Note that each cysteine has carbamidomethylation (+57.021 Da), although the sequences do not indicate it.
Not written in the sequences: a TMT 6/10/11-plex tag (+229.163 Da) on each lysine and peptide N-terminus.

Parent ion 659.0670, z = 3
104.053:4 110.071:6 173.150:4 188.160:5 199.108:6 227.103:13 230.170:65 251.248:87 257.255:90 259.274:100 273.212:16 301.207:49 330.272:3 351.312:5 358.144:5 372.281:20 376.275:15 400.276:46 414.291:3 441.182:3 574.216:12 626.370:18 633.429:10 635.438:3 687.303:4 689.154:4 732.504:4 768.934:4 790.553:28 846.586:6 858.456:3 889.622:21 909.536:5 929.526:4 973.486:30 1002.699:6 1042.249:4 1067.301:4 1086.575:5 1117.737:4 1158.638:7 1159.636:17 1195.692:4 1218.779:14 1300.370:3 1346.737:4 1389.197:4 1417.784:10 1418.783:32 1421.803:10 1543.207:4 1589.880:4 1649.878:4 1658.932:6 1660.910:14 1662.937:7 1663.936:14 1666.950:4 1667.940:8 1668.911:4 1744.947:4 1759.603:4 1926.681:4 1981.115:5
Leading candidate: AVPEMTDIVGKK (prob. 99%)
Chemical formula: C80[13C]12H158N17[15N]3O24S
Monoisotopic mass: 1974.1792 Da
Backbone bonds with an ion: 9 of 11
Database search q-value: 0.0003
Precursor neutral mass: 1974.179 Da
Ion assignments: imm(M) at 104.053, whole tag at 230.170, a1 at 273.212, b1 at 301.207, internal PEM at 358.144, a2 at 372.281, y1 at 376.275, b2 at 400.276, internal PEMTD at 574.216, b4 at 626.370, internal PEMTDI at 687.303, y3 at 790.553, b6 at 858.456, y4 at 889.622, b7 at 973.486, y5 at 1002.699, b8 at 1086.575, y6 at 1117.737, y7 at 1218.779

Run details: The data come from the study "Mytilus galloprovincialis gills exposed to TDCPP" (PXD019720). Sample source (organism): Mytilus galloprovincialis. Conditions of this sample: run type: fraction series; material: gills; mixed conditions: control, solvent control (acetone) and TDCPP 10 µg/L at 7 and 28 days; extract: high pH reversed-phase peptide fraction; fraction: fraction 6. The digesting enzyme was trypsin. Measured on LTQ Orbitrap Elite.